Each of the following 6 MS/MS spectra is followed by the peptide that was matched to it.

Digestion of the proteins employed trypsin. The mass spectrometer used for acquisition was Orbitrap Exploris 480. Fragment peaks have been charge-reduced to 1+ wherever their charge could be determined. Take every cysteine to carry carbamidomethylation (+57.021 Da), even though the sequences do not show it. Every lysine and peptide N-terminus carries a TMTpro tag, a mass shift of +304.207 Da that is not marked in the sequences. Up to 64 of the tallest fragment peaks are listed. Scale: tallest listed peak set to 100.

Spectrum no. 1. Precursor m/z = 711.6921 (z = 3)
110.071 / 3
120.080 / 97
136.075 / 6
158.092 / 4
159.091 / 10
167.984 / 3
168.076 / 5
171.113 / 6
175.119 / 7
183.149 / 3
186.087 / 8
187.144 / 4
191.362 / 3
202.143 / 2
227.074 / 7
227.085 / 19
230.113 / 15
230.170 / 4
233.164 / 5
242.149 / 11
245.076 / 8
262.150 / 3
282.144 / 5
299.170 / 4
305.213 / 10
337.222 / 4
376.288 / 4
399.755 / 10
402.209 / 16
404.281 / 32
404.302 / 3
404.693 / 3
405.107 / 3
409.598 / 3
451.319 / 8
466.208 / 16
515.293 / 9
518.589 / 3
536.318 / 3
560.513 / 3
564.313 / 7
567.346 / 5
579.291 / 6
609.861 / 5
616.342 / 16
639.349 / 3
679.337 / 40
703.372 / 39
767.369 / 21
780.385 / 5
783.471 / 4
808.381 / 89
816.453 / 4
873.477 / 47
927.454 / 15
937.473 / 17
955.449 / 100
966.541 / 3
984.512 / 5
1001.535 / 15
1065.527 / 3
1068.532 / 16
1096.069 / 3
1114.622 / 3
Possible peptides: {"VCDEFLQGLSTLGM[+15.9949]SR": 0.99}
Peak labels:
110.071 / 3 [unassigned]
120.080 / 97 [immonium F]
136.075 / 6 [unassigned]
158.092 / 4 [y1-NH3]
159.091 / 10 [unassigned]
167.984 / 3 [unassigned]
168.076 / 5 [unassigned]
171.113 / 6 [int GL]
175.119 / 7 [y1]
183.149 / 3 [unassigned]
186.087 / 8 [int QG]
187.144 / 4 [unassigned]
191.362 / 3 [unassigned]
202.143 / 2 [unassigned]
227.074 / 7 [unassigned]
227.085 / 19 [unassigned]
230.113 / 15 [unassigned]
230.170 / 4 [unassigned]
233.164 / 5 [unassigned]
242.149 / 11 [int LQ]
245.076 / 8 [int DE]
262.150 / 3 [y2]
282.144 / 5 [unassigned]
299.170 / 4 [int LQG]
305.213 / 10 [tag ion]
337.222 / 4 [unassigned]
376.288 / 4 [a1]
399.755 / 10 [unassigned]
402.209 / 16 [y4-CH4SO]
404.281 / 32 [b1]
404.302 / 3 [unassigned]
404.693 / 3 [unassigned]
405.107 / 3 [int CDE]
409.598 / 3 [unassigned]
451.319 / 8 [unassigned]
466.208 / 16 [y4]
515.293 / 9 [y5-CH4SO]
518.589 / 3 [unassigned]
536.318 / 3 [a2]
560.513 / 3 [unassigned]
564.313 / 7 [b2]
567.346 / 5 [unassigned]
579.291 / 6 [y5]
609.861 / 5 [unassigned]
616.342 / 16 [y6-CH4SO]
639.349 / 3 [unassigned]
679.337 / 40 [b3]
703.372 / 39 [y7-CH4SO]
767.369 / 21 [y7]
780.385 / 5 [a4]
783.471 / 4 [unassigned]
808.381 / 89 [b4]
816.453 / 4 [y8-CH4SO]
873.477 / 47 [y9-CH4SO]
927.454 / 15 [a5]
937.473 / 17 [y9]
955.449 / 100 [b5]
966.541 / 3 [unassigned]
984.512 / 5 [unassigned]
1001.535 / 15 [y10-CH4SO]
1065.527 / 3 [y10]
1068.532 / 16 [b6]
1096.069 / 3 [unassigned]
1114.622 / 3 [y11-CH4SO]

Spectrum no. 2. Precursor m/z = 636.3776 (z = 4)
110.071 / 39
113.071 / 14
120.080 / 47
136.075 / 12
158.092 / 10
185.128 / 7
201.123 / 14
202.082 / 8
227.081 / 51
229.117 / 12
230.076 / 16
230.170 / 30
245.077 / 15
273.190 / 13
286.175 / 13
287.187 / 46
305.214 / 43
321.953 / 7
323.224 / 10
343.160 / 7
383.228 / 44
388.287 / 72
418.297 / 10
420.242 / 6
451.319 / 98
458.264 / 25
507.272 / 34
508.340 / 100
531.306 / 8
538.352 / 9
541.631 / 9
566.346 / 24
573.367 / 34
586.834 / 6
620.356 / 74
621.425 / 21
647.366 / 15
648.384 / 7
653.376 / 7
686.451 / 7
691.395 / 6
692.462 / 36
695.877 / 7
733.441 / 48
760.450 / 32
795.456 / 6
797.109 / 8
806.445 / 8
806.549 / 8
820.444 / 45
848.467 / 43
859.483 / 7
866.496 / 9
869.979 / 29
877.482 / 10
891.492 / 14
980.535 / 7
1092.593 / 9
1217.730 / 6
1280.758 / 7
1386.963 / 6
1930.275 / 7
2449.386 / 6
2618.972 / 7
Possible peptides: {"SDLLDENDKVIALGK": 0.99}
Peak labels:
110.071 / 39 [unassigned]
113.071 / 14 [unassigned]
120.080 / 47 [unassigned]
136.075 / 12 [unassigned]
158.092 / 10 [unassigned]
185.128 / 7 [unassigned]
201.123 / 14 [unassigned]
202.082 / 8 [unassigned]
227.081 / 51 [unassigned]
229.117 / 12 [unassigned]
230.076 / 16 [unassigned]
230.170 / 30 [unassigned]
245.077 / 15 [unassigned]
273.190 / 13 [unassigned]
286.175 / 13 [unassigned]
287.187 / 46 [unassigned]
305.214 / 43 [tag ion]
321.953 / 7 [unassigned]
323.224 / 10 [unassigned]
343.160 / 7 [unassigned]
383.228 / 44 [unassigned]
388.287 / 72 [unassigned]
418.297 / 10 [unassigned]
420.242 / 6 [unassigned]
451.319 / 98 [y1]
458.264 / 25 [unassigned]
507.272 / 34 [b2]
508.340 / 100 [y2]
531.306 / 8 [unassigned]
538.352 / 9 [unassigned]
541.631 / 9 [unassigned]
566.346 / 24 [unassigned]
573.367 / 34 [unassigned]
586.834 / 6 [unassigned]
620.356 / 74 [b3]
621.425 / 21 [y3]
647.366 / 15 [unassigned]
648.384 / 7 [unassigned]
653.376 / 7 [unassigned]
686.451 / 7 [unassigned]
691.395 / 6 [unassigned]
692.462 / 36 [y4]
695.877 / 7 [unassigned]
733.441 / 48 [b4]
760.450 / 32 [unassigned]
795.456 / 6 [unassigned]
797.109 / 8 [unassigned]
806.445 / 8 [unassigned]
806.549 / 8 [unassigned]
820.444 / 45 [unassigned]
848.467 / 43 [b5]
859.483 / 7 [unassigned]
866.496 / 9 [unassigned]
869.979 / 29 [unassigned]
877.482 / 10 [unassigned]
891.492 / 14 [unassigned]
980.535 / 7 [unassigned]
1092.593 / 9 [unassigned]
1217.730 / 6 [unassigned]
1280.758 / 7 [unassigned]
1386.963 / 6 [unassigned]
1930.275 / 7 [unassigned]
2449.386 / 6 [unassigned]
2618.972 / 7 [unassigned]

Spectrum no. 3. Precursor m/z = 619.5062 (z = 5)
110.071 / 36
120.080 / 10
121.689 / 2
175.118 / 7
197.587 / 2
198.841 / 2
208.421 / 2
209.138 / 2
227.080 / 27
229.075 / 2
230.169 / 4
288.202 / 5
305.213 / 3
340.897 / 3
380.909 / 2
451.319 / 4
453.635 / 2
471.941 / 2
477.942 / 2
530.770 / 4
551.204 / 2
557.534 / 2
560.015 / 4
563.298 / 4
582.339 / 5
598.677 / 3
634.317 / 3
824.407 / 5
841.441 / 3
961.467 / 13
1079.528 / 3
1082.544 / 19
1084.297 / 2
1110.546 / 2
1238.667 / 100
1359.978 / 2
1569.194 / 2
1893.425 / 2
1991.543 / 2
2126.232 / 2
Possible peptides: {"EEFNHVVTNHTM[+15.9949]VHEQMQFFLR": 0.85, "EEFNHVVTNHTMVHEQM[+15.9949]QFFLR": 0.05}
The peaks do not settle the modification site.
Peak labels for the first candidate:
110.071 / 36 [immonium H]
120.080 / 10 [immonium F]
121.689 / 2 [unassigned]
175.118 / 7 [y1]
197.587 / 2 [unassigned]
198.841 / 2 [unassigned]
208.421 / 2 [unassigned]
209.138 / 2 [unassigned]
227.080 / 27 [unassigned]
229.075 / 2 [unassigned]
230.169 / 4 [unassigned]
288.202 / 5 [y2]
305.213 / 3 [tag ion]
340.897 / 3 [unassigned]
380.909 / 2 [unassigned]
451.319 / 4 [unassigned]
453.635 / 2 [unassigned]
471.941 / 2 [unassigned]
477.942 / 2 [unassigned]
530.770 / 4 [b6++]
551.204 / 2 [unassigned]
557.534 / 2 [unassigned]
560.015 / 4 [unassigned]
563.298 / 4 [b2]
582.339 / 5 [y4]
598.677 / 3 [unassigned]
634.317 / 3 [unassigned]
824.407 / 5 [b4]
841.441 / 3 [y6]
961.467 / 13 [b5]
1079.528 / 3 [unassigned]
1082.544 / 19 [unassigned]
1084.297 / 2 [unassigned]
1110.546 / 2 [unassigned]
1238.667 / 100 [unassigned]
1359.978 / 2 [unassigned]
1569.194 / 2 [unassigned]
1893.425 / 2 [unassigned]
1991.543 / 2 [unassigned]
2126.232 / 2 [unassigned]

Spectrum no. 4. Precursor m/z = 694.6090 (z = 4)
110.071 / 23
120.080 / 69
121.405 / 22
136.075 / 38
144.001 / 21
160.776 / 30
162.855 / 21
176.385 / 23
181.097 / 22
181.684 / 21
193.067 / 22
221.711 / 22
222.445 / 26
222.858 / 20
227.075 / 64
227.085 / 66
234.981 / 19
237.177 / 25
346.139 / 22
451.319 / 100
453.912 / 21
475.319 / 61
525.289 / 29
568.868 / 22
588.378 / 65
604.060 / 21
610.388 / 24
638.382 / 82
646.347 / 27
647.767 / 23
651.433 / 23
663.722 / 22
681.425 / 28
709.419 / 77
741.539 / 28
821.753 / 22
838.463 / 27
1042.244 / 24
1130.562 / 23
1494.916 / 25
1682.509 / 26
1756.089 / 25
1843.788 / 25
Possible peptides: {"LGYAEADPTFDIEGFDAAHK": 0.90}
Peak labels:
110.071 / 23 [immonium H]
120.080 / 69 [immonium F]
121.405 / 22 [unassigned]
136.075 / 38 [immonium Y]
144.001 / 21 [unassigned]
160.776 / 30 [unassigned]
162.855 / 21 [unassigned]
176.385 / 23 [unassigned]
181.097 / 22 [unassigned]
181.684 / 21 [unassigned]
193.067 / 22 [unassigned]
221.711 / 22 [unassigned]
222.445 / 26 [unassigned]
222.858 / 20 [unassigned]
227.075 / 64 [unassigned]
227.085 / 66 [unassigned]
234.981 / 19 [unassigned]
237.177 / 25 [unassigned]
346.139 / 22 [unassigned]
451.319 / 100 [y1]
453.912 / 21 [unassigned]
475.319 / 61 [b2]
525.289 / 29 [y7++]
568.868 / 22 [unassigned]
588.378 / 65 [y2]
604.060 / 21 [unassigned]
610.388 / 24 [a3]
638.382 / 82 [b3]
646.347 / 27 [y9++]
647.767 / 23 [unassigned]
651.433 / 23 [unassigned]
663.722 / 22 [unassigned]
681.425 / 28 [a4]
709.419 / 77 [b4]
741.539 / 28 [unassigned]
821.753 / 22 [unassigned]
838.463 / 27 [b5]
1042.244 / 24 [unassigned]
1130.562 / 23 [unassigned]
1494.916 / 25 [unassigned]
1682.509 / 26 [unassigned]
1756.089 / 25 [unassigned]
1843.788 / 25 [unassigned]

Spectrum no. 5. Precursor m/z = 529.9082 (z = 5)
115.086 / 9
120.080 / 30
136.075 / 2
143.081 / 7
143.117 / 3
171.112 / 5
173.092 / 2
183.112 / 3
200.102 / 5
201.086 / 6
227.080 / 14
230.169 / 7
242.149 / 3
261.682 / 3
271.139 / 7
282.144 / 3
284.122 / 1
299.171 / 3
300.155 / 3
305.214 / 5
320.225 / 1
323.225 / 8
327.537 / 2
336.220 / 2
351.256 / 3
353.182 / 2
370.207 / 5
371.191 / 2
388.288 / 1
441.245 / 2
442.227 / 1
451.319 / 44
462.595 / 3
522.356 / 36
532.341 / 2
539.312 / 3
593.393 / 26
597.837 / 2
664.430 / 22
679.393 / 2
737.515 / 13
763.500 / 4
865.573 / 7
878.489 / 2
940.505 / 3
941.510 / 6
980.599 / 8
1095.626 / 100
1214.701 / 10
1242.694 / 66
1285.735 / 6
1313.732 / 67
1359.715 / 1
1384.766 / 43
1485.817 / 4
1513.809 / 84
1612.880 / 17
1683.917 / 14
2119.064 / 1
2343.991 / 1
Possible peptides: {"KQDDFAAEVAAQVAAAK": 0.99}
Peak labels:
115.086 / 9 [int AA-CO]
120.080 / 30 [immonium F]
136.075 / 2 [unassigned]
143.081 / 7 [int AA]
143.117 / 3 [int VA-CO]
171.112 / 5 [int VA]
173.092 / 2 [int AE-CO]
183.112 / 3 [unassigned]
200.102 / 5 [int AQ]
201.086 / 6 [int AE]
227.080 / 14 [unassigned]
230.169 / 7 [unassigned]
242.149 / 3 [int VAA]
261.682 / 3 [y2++]
271.139 / 7 [int AAQ]
282.144 / 3 [int AEV-H2O]
284.122 / 1 [unassigned]
299.171 / 3 [int AQV]
300.155 / 3 [int AEV]
305.214 / 5 [tag ion]
320.225 / 1 [unassigned]
323.225 / 8 [unassigned]
327.537 / 2 [unassigned]
336.220 / 2 [unassigned]
351.256 / 3 [unassigned]
353.182 / 2 [unassigned]
370.207 / 5 [int VAAQ]
371.191 / 2 [int AAEV]
388.288 / 1 [unassigned]
441.245 / 2 [unassigned]
442.227 / 1 [unassigned]
451.319 / 44 [y1]
462.595 / 3 [unassigned]
522.356 / 36 [y2]
532.341 / 2 [unassigned]
539.312 / 3 [b4-H2O++]
593.393 / 26 [y3]
597.837 / 2 [unassigned]
664.430 / 22 [y4]
679.393 / 2 [unassigned]
737.515 / 13 [b1]
763.500 / 4 [y5]
865.573 / 7 [b2]
878.489 / 2 [unassigned]
940.505 / 3 [unassigned]
941.510 / 6 [unassigned]
980.599 / 8 [b3]
1095.626 / 100 [b4]
1214.701 / 10 [a5]
1242.694 / 66 [b5]
1285.735 / 6 [a6]
1313.732 / 67 [b6]
1359.715 / 1 [unassigned]
1384.766 / 43 [b7]
1485.817 / 4 [a8]
1513.809 / 84 [b8]
1612.880 / 17 [b9]
1683.917 / 14 [b10]
2119.064 / 1 [unassigned]
2343.991 / 1 [unassigned]

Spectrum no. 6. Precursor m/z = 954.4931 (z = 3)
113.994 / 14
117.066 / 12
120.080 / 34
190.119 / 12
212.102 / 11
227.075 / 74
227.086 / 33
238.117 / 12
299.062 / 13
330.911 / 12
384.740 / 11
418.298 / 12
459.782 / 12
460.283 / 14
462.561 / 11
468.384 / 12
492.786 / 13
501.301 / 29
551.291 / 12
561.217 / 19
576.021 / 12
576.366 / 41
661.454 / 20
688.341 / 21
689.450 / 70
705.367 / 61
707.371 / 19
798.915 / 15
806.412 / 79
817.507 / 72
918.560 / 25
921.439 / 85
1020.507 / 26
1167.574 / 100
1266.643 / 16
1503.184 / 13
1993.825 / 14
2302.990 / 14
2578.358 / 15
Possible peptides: {"ITGIQTTDDAQFVFVDTPGFQTR": 0.99}
Peak labels:
113.994 / 14 [unassigned]
117.066 / 12 [unassigned]
120.080 / 34 [immonium F]
190.119 / 12 [unassigned]
212.102 / 11 [unassigned]
227.075 / 74 [unassigned]
227.086 / 33 [unassigned]
238.117 / 12 [unassigned]
299.062 / 13 [unassigned]
330.911 / 12 [unassigned]
384.740 / 11 [unassigned]
418.298 / 12 [b1]
459.782 / 12 [unassigned]
460.283 / 14 [unassigned]
462.561 / 11 [unassigned]
468.384 / 12 [unassigned]
492.786 / 13 [unassigned]
501.301 / 29 [unassigned]
551.291 / 12 [y4]
561.217 / 19 [unassigned]
576.021 / 12 [unassigned]
576.366 / 41 [b3]
661.454 / 20 [a4]
688.341 / 21 [y6-NH3]
689.450 / 70 [b4]
705.367 / 61 [y6]
707.371 / 19 [unassigned]
798.915 / 15 [unassigned]
806.412 / 79 [y7]
817.507 / 72 [b5]
918.560 / 25 [b6]
921.439 / 85 [y8]
1020.507 / 26 [y9]
1167.574 / 100 [y10]
1266.643 / 16 [y11]
1503.184 / 13 [unassigned]
1993.825 / 14 [unassigned]
2302.990 / 14 [unassigned]
2578.358 / 15 [unassigned]